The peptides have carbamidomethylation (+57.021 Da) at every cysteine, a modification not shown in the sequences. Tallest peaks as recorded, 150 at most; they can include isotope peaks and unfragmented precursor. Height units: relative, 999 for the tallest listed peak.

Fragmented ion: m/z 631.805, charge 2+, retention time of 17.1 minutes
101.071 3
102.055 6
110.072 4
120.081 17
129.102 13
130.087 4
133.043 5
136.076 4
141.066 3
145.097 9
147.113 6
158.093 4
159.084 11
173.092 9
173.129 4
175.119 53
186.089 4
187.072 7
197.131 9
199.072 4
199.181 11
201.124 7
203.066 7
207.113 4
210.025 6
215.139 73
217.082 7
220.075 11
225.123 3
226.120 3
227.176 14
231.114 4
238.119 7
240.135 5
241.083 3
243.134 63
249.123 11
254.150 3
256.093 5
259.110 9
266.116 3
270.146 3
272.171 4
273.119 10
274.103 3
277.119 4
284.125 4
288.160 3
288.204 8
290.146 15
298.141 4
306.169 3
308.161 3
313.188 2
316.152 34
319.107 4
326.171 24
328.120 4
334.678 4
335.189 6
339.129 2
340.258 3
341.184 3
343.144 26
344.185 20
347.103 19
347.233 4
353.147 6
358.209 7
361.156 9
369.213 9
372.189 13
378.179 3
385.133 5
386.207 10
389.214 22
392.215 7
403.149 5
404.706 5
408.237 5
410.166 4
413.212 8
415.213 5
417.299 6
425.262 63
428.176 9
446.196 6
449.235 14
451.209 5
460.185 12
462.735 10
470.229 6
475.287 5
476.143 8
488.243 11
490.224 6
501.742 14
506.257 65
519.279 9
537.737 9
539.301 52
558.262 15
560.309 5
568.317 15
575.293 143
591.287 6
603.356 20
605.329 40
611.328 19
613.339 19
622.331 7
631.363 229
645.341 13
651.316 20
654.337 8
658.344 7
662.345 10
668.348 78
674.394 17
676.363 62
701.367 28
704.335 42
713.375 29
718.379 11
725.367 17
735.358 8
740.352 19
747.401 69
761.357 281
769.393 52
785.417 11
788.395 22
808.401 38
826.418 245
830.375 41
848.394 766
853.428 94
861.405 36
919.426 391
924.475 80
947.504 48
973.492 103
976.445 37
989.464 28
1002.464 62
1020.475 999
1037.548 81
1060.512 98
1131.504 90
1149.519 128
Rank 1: LETASGEWVDR (prob. 99%)
Chemical formula: C54H83N15O20; Theoretical neutral mass: 1261.5939 Da; Intensity explained: 57%; Bonds covered: 10 of 10; Source protein: 1,4-alpha-glucan branching enzyme (PPAR00522_LOCUS14959, A0A7S0YKA0); Position in protein: 304-314
What each peak is: 102.06 is E immonium, 145.10 is internal-TA-CO, 158.09 is y1-NH3, 173.09 is internal-TA, 175.12 is y1, 187.07 is internal-GE, 215.14 is a2, 225.12 is b2-H2O, 243.13 is b2, 256.09 is internal-SGE-H2O, 273.12 is y2-NH3, 274.10 is internal-SGE, 290.15 is y2, 326.17 is b3-H2O, 344.19 is b3, 372.19 is y3-NH3, 389.21 is y3, 451.21 is y8-H2O 2+, 460.19 is internal-SGEW, 558.26 is y4-NH3, 575.29 is y4, 704.34 is y5, 761.36 is y6, 830.38 is y7-H2O, 848.39 is y7, 919.43 is y8, 1002.46 is y9-H2O, 1020.48 is y9, 1131.50 is y10-H2O, 1149.52 is y10

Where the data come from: The sample is from Polytomella sp. SAG 198.80. Experimental condition: strain: SAG 198.80; material: cells; medium: HAP medium with acetate (1 gC/L); time: exponential growth phase. Digestion of the proteins employed trypsin. These spectra were measured on Q Exactive HF.